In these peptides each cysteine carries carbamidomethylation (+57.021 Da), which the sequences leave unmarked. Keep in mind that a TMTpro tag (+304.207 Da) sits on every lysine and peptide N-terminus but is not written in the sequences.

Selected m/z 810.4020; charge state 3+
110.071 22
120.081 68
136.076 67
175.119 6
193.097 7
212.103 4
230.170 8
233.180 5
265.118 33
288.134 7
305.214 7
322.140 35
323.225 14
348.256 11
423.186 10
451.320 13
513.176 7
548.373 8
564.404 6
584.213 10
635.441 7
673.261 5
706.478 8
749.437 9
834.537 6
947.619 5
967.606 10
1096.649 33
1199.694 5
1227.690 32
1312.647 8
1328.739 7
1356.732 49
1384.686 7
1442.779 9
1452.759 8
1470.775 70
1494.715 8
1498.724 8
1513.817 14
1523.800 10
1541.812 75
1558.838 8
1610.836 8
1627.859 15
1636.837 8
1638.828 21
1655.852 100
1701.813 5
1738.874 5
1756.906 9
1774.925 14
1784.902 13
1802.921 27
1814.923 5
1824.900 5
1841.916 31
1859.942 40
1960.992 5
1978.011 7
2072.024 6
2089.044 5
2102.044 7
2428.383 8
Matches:
1. TKEEMENANFGFTGYT[Dehydrated] | 50%
2. TKEEMENANFGFT[Dehydrated]GYT | 40%
The fragments leave the site open.
Observed mass: 2428.184 Da
Peaks accounted for (top candidate): 120.081 [imm. F] | 136.076 [imm. Y] | 265.118 [y2] | 305.214 [whole tag] | 322.140 [y3] | 423.186 [y4] | 967.606 [b3] | 1096.649 [b4] | 1199.694 [a5] | 1227.690 [b5] | 1328.739 [a6] | 1356.732 [b6] | 1442.779 [a7] | 1452.759 [b7-H2O] | 1470.775 [b7] | 1513.817 [a8] | 1523.800 [b8-H2O] | 1541.812 [b8] | 1627.859 [a9] | 1638.828 [b9-NH3] | 1655.852 [b9] | 1774.925 [a10] | 1784.902 [b10-H2O] | 1802.921 [b10] | 1859.942 [b11]

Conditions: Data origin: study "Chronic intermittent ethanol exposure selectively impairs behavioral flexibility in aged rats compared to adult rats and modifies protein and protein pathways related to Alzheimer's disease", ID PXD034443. The material is from Rattus norvegicus. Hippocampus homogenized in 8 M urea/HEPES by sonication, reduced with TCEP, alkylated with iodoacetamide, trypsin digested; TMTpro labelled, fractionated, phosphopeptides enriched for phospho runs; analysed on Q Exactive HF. Peptides were produced with trypsin as the protease. Acquisition instrument: Q Exactive HF.